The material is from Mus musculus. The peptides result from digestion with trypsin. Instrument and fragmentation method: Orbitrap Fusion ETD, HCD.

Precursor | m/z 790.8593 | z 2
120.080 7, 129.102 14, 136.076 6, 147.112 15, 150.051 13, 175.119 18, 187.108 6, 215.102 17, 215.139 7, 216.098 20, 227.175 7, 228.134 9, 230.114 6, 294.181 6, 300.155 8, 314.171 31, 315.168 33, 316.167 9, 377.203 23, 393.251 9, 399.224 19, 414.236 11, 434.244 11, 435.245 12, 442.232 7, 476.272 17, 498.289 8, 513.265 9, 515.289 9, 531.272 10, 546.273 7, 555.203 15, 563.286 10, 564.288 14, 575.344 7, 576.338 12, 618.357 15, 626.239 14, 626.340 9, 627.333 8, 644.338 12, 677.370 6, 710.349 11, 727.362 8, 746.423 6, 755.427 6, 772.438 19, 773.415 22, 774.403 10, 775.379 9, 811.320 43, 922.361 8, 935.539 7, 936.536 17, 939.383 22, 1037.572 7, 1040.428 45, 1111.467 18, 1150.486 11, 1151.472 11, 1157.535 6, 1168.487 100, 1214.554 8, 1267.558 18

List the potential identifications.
{"VDVVGATQGQAGSC[Methylthio]SR": "99%"}

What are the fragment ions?
175.12 → y(1)
187.11 → a(2)
215.10 → b(2)
216.10 → internal-AGS
228.13 → internal-VGA
230.11 → internal-TQ
314.17 → b(3)
555.20 → y(5)
626.24 → y(6)
811.32 → y(8)
922.36 → y(9)-NH3
939.38 → y(9)
1040.43 → y(10)
1111.47 → y(11)
1150.49 → y(12)-H2O
1151.47 → y(12)-NH3
1168.49 → y(12)
1267.56 → y(13)